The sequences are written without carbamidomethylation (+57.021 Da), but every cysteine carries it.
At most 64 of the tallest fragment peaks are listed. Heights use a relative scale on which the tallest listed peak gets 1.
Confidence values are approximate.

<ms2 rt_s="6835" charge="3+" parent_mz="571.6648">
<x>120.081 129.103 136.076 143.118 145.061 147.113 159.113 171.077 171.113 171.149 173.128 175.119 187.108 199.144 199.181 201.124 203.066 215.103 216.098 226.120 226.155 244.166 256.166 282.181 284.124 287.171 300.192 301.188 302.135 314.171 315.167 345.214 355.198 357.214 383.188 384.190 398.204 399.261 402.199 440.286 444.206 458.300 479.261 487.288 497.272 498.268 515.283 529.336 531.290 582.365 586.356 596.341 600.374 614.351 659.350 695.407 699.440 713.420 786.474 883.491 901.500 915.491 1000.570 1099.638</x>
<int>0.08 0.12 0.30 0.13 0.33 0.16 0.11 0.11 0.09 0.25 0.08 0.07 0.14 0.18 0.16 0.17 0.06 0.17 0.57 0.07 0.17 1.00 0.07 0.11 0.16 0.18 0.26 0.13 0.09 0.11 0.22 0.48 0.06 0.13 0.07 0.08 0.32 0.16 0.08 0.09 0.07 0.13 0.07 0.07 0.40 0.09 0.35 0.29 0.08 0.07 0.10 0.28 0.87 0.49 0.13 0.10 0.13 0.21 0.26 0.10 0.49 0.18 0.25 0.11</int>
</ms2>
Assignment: SGAVSLVVVDSVAALTPK 99%
Modifications: none
Molecular formula: C76H133N19O25
Matched intensity: 84%
Bond coverage: 16 of 17
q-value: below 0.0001
Species: Paracoccus denitrificans
Measured neutral mass: 1711.973 Da
Ions assigned: {"129.103": "y1-H2O", "143.118": "internal AV-CO", "145.061": "b2", "147.113": "y1", "159.113": "internal VS-CO", "171.113": "internal AV", "171.149": "internal VV-CO", "173.128": "internal SL-CO", "187.108": "internal VS", "199.144": "internal VV", "201.124": "internal SL", "203.066": "internal DS", "215.103": "internal VD", "216.098": "b3", "226.155": "y2-H2O", "244.166": "y2", "256.166": "y5-H2O^2", "282.181": "internal VSL-H2O", "284.124": "internal VDS-H2O", "287.171": "a4", "300.192": "internal VSL", "302.135": "internal VDS", "314.171": "internal VVD", "315.167": "b4", "345.214": "y3", "357.214": "internal AALT", "384.190": "b5-H2O", "399.261": "internal VSLV", "402.199": "b5", "440.286": "y4-H2O", "458.300": "y4", "487.288": "a6", "497.272": "b6-H2O", "515.283": "b6", "529.336": "y5", "582.365": "y6-H2O", "586.356": "a7", "596.341": "b7-H2O", "600.374": "y6", "614.351": "b7", "695.407": "b8-H2O", "699.440": "y7", "713.420": "b8", "786.474": "y8", "883.491": "y9-H2O", "901.500": "y9", "1000.570": "y10", "1099.638": "y11"}

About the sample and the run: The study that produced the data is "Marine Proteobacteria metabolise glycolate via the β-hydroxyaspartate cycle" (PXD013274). The sample originates from Paracoccus denitrificans PD1222. Conditions of this sample: strain: PD1222; material: cells; time: mid-exponential phase; extract: SDS lysate, tryptic peptides (SP3). The protease here was trypsin. Acquisition instrument: Q Exactive.